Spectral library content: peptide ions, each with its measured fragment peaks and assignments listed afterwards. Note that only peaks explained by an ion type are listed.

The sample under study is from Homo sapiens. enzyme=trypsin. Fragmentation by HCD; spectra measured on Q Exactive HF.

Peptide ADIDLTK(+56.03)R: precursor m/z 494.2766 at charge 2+
86.097|100 (Imm-L/I)
158.093|2 (y1-NH3)
159.077|10 (a2)
175.119|17 (y1)
187.072|15 (b2)
201.124|14 (int(DI-CO))
229.118|11 (int(DI))
300.156|4 (b3)
342.216|2 (y2-NH3)
344.147|4 (int(DID))
359.241|5 (y2)
415.185|6 (b4)
460.289|25 (y3)
555.363|2 (y4-H2O)
573.372|35 (y4)
670.386|3 (y5-H2O)
688.401|66 (y5)
801.483|14 (y6)
916.509|2 (y7)
Confidence: probable, 90%

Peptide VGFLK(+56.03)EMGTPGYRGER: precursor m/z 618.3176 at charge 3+
129.102|4 (a2)
157.096|6 (b2)
175.120|14 (y1)
177.101|5 (int(GF-CO))
205.097|3 (int(GF))
259.145|7 (y4^2+)
298.213|13 (int(LK(+56.03)))
304.166|19 (b3)
409.203|7 (y7-NH3^2+)
417.715|9 (y7^2+)
468.235|3 (y8^2+)
496.751|19 (y9^2+)
517.266|3 (y13^3+)
562.271|47 (y10^2+)
626.792|94 (y11^2+)
710.332|4 (y12-NH3^2+)
718.853|100 (y12^2+)
775.392|51 (b14^2+)
817.398|9 (y7-NH3)
848.927|13 (y14^2+)
877.440|43 (y15^2+)
Confidence: probable, 90%